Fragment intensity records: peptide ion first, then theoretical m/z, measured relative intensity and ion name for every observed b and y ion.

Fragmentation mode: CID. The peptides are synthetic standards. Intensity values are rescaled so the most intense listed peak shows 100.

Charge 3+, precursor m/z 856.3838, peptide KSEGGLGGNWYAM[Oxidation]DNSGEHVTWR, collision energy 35
	x:349.690, height:21, annotation:y5++
	x:361.198, height:29, annotation:y2
	x:462.246, height:93, annotation:y3
	x:486.238, height:21, annotation:y8++
	x:543.260, height:57, annotation:y9++
	x:561.314, height:50, annotation:y4
	x:572.304, height:21, annotation:b6
	x:600.773, height:14, annotation:y10++
	x:629.325, height:7, annotation:b7
	x:674.291, height:21, annotation:y11++
	x:684.306, height:7, annotation:b13++
	x:686.347, height:14, annotation:b8
	x:698.373, height:64, annotation:y5
	x:709.810, height:29, annotation:y12++
	x:741.820, height:21, annotation:b14++
	x:791.341, height:57, annotation:y13++
	x:798.841, height:21, annotation:b15++
	x:800.390, height:29, annotation:b9
	x:827.416, height:36, annotation:y6
	x:842.357, height:36, annotation:b16++
	x:884.437, height:64, annotation:y7
	x:935.389, height:21, annotation:b18++
	x:941.402, height:14, annotation:y15++
	x:969.913, height:29, annotation:y16++
	x:971.469, height:50, annotation:y8
	x:986.469, height:43, annotation:b10
	x:998.424, height:71, annotation:y17++
	x:1003.919, height:79, annotation:b19++
	x:1053.453, height:71, annotation:b20++
	x:1054.966, height:29, annotation:y18++
	x:1083.477, height:14, annotation:y19++
	x:1085.512, height:36, annotation:y9
	x:1103.977, height:29, annotation:b21++
	x:1111.987, height:79, annotation:y20++
	x:1149.532, height:36, annotation:b11
	x:1176.509, height:29, annotation:y21++
	x:1197.016, height:21, annotation:b22++
	x:1200.539, height:36, annotation:y10
	x:1220.025, height:64, annotation:y22++
	x:1220.569, height:100, annotation:b12
	x:1347.575, height:21, annotation:y11
	x:1367.605, height:7, annotation:b13
	x:1418.612, height:29, annotation:y12
	x:1482.632, height:21, annotation:b14

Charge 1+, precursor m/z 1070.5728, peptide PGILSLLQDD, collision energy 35
	x:377.130, height:3, annotation:y3
	x:381.250, height:12, annotation:b4
	x:468.282, height:10, annotation:b5
	x:490.214, height:4, annotation:y4
	x:581.366, height:27, annotation:b6
	x:603.298, height:5, annotation:y5
	x:690.330, height:9, annotation:y6
	x:694.450, height:50, annotation:b7
	x:803.415, height:8, annotation:y7
	x:822.508, height:55, annotation:b8
	x:916.499, height:2, annotation:y8
	x:937.535, height:100, annotation:b9
	x:973.520, height:2, annotation:y9

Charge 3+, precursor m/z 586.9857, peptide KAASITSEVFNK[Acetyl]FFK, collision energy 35
	x:271.176, height:1, annotation:b3
	x:286.674, height:2, annotation:b6++
	x:294.181, height:21, annotation:y2
	x:306.181, height:1, annotation:y4++
	x:358.208, height:2, annotation:b4
	x:363.203, height:9, annotation:y5++
	x:394.711, height:12, annotation:b8++
	x:436.737, height:47, annotation:y6++
	x:441.250, height:24, annotation:y3
	x:444.245, height:35, annotation:b9++
	x:471.293, height:8, annotation:b5
	x:486.271, height:28, annotation:y7++
	x:517.779, height:11, annotation:b10++
	x:550.792, height:7, annotation:y8++
	x:572.340, height:13, annotation:b6
	x:574.801, height:13, annotation:b11++
	x:611.355, height:15, annotation:y4
	x:644.832, height:2, annotation:y10++
	x:659.372, height:25, annotation:b7
	x:725.398, height:47, annotation:y5
	x:733.388, height:38, annotation:b13++
	x:780.409, height:1, annotation:y13++
	x:788.415, height:54, annotation:b8
	x:806.922, height:100, annotation:b14++
	x:815.927, height:2, annotation:y14++
	x:872.466, height:93, annotation:y6
	x:887.483, height:30, annotation:b9
	x:971.535, height:12, annotation:y7
	x:1034.552, height:4, annotation:b10

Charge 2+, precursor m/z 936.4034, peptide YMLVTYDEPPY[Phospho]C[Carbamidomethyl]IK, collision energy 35
	x:295.111, height:5, annotation:b2
	x:408.195, height:9, annotation:b3
	x:420.228, height:3, annotation:y3
	x:507.264, height:7, annotation:b4
	x:608.311, height:5, annotation:b5
	x:663.257, height:1, annotation:y4
	x:683.275, height:3, annotation:y10++
	x:732.809, height:2, annotation:y11++
	x:760.310, height:7, annotation:y5
	x:771.375, height:21, annotation:b6
	x:789.352, height:6, annotation:y12++
	x:854.872, height:2, annotation:y13++
	x:857.363, height:100, annotation:y6
	x:886.401, height:11, annotation:b7
	x:986.405, height:6, annotation:y7
	x:1015.444, height:23, annotation:b8
	x:1101.432, height:26, annotation:y8
	x:1112.497, height:3, annotation:b9
	x:1264.496, height:21, annotation:y9
	x:1365.543, height:44, annotation:y10
	x:1452.579, height:3, annotation:b11
	x:1464.612, height:9, annotation:y11
	x:1577.696, height:2, annotation:y12
	x:1725.694, height:2, annotation:b13

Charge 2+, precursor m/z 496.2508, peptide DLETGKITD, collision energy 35
	x:229.118, height:60, annotation:b2
	x:235.092, height:30, annotation:y2
	x:348.177, height:9, annotation:y3
	x:358.161, height:42, annotation:b3
	x:382.195, height:16, annotation:y7++
	x:429.732, height:26, annotation:b8++
	x:438.737, height:4, annotation:y8++
	x:459.209, height:33, annotation:b4
	x:476.271, height:5, annotation:y4
	x:516.230, height:4, annotation:b5
	x:533.293, height:49, annotation:y5
	x:634.341, height:100, annotation:y6
	x:644.325, height:9, annotation:b6
	x:757.409, height:44, annotation:b7
	x:763.383, height:96, annotation:y7
	x:858.457, height:46, annotation:b8

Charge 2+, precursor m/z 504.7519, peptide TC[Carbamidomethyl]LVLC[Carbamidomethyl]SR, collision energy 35
	x:175.119, height:1, annotation:y1
	x:262.086, height:48, annotation:b2
	x:374.213, height:2, annotation:y6++
	x:375.170, height:38, annotation:b3
	x:422.182, height:30, annotation:y3
	x:454.228, height:7, annotation:y7++
	x:474.238, height:37, annotation:b4
	x:535.266, height:77, annotation:y4
	x:587.322, height:11, annotation:b5
	x:634.334, height:69, annotation:y5
	x:747.418, height:100, annotation:y6
	x:834.385, height:1, annotation:b7

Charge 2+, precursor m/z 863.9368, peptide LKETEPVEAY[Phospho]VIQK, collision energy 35
	x:275.171, height:1, annotation:y2
	x:371.229, height:5, annotation:b3
	x:388.255, height:3, annotation:y3
	x:472.277, height:3, annotation:b4
	x:487.324, height:3, annotation:y4
	x:563.781, height:2, annotation:y9++
	x:601.319, height:27, annotation:b5
	x:620.779, height:3, annotation:b10++
	x:670.313, height:2, annotation:b11++
	x:698.372, height:2, annotation:b6
	x:730.354, height:6, annotation:y5
	x:743.347, height:2, annotation:y12++
	x:790.884, height:3, annotation:b13++
	x:797.440, height:8, annotation:b7
	x:801.391, height:13, annotation:y6
	x:807.395, height:6, annotation:y13++
	x:926.483, height:6, annotation:b8
	x:930.433, height:4, annotation:y7
	x:997.520, height:4, annotation:b9
	x:1029.502, height:3, annotation:y8
	x:1126.554, height:100, annotation:y9
	x:1240.550, height:3, annotation:b10
	x:1255.597, height:5, annotation:y10
	x:1339.618, height:8, annotation:b11
	x:1356.645, height:12, annotation:y11
	x:1452.702, height:11, annotation:b12
	x:1485.687, height:6, annotation:y12
	x:1580.761, height:5, annotation:b13

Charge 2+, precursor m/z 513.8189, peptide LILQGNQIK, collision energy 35
	x:227.175, height:36, annotation:b2
	x:260.197, height:4, annotation:y2
	x:340.259, height:11, annotation:b3
	x:388.255, height:2, annotation:y3
	x:400.735, height:54, annotation:y7++
	x:457.277, height:4, annotation:y8++
	x:468.318, height:10, annotation:b4
	x:502.298, height:5, annotation:y4
	x:525.340, height:1, annotation:b5
	x:559.320, height:47, annotation:y5
	x:639.382, height:1, annotation:b6
	x:687.378, height:40, annotation:y6
	x:767.441, height:3, annotation:b7
	x:800.462, height:100, annotation:y7
	x:880.525, height:8, annotation:b8
	x:913.547, height:2, annotation:y8

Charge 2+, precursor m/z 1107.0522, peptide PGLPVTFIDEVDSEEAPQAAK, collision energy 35
	x:365.218, height:5, annotation:b4
	x:417.246, height:4, annotation:y4
	x:464.287, height:23, annotation:b5
	x:514.298, height:84, annotation:y5
	x:565.334, height:11, annotation:b6
	x:572.778, height:3, annotation:y11++
	x:585.336, height:41, annotation:y6
	x:637.299, height:4, annotation:y12++
	x:694.812, height:17, annotation:y13++
	x:712.403, height:28, annotation:b7
	x:714.378, height:24, annotation:y7
	x:751.354, height:7, annotation:y14++
	x:825.487, height:37, annotation:b8
	x:843.421, height:16, annotation:y8
	x:875.413, height:6, annotation:y16++
	x:930.453, height:94, annotation:y9
	x:940.514, height:52, annotation:b9
	x:973.473, height:92, annotation:y18++
	x:1030.015, height:14, annotation:y19++
	x:1045.480, height:96, annotation:y10
	x:1058.526, height:9, annotation:y20++
	x:1069.556, height:32, annotation:b10
	x:1144.548, height:52, annotation:y11
	x:1168.625, height:33, annotation:b11
	x:1273.591, height:76, annotation:y12
	x:1283.652, height:56, annotation:b12
	x:1370.684, height:14, annotation:b13
	x:1388.618, height:100, annotation:y13
	x:1499.726, height:14, annotation:b14
	x:1501.702, height:70, annotation:y14
	x:1628.769, height:23, annotation:b15
	x:1648.770, height:38, annotation:y15
	x:1699.806, height:42, annotation:b16
	x:1749.818, height:40, annotation:y16
	x:1796.859, height:3, annotation:b17
	x:1848.886, height:5, annotation:y17
	x:1924.917, height:6, annotation:b18
	x:1945.939, height:15, annotation:y18
	x:1995.955, height:4, annotation:b19

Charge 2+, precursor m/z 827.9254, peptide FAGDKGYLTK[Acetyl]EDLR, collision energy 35
	x:276.134, height:2, annotation:b3
	x:288.203, height:38, annotation:y2
	x:370.174, height:5, annotation:b7++
	x:391.161, height:12, annotation:b4
	x:403.230, height:4, annotation:y3
	x:458.759, height:1, annotation:y7++
	x:519.256, height:8, annotation:b5
	x:532.273, height:8, annotation:y4
	x:540.290, height:6, annotation:y8++
	x:562.293, height:1, annotation:b10++
	x:568.801, height:1, annotation:y9++
	x:576.278, height:7, annotation:b6
	x:632.848, height:31, annotation:y10++
	x:684.328, height:3, annotation:b12++
	x:690.362, height:10, annotation:y11++
	x:702.378, height:19, annotation:y5
	x:718.873, height:40, annotation:y12++
	x:739.341, height:16, annotation:b7
	x:740.870, height:10, annotation:b13++
	x:754.391, height:75, annotation:y13++
	x:803.426, height:38, annotation:y6
	x:852.425, height:13, annotation:b8
	x:916.510, height:37, annotation:y7
	x:953.473, height:5, annotation:b9
	x:1079.573, height:25, annotation:y8
	x:1123.578, height:6, annotation:b10
	x:1136.595, height:100, annotation:y9
	x:1252.621, height:5, annotation:b11
	x:1264.690, height:8, annotation:y10
	x:1367.648, height:55, annotation:b12
	x:1379.717, height:1, annotation:y11
	x:1436.738, height:3, annotation:y12
	x:1480.732, height:5, annotation:b13
	x:1507.775, height:1, annotation:y13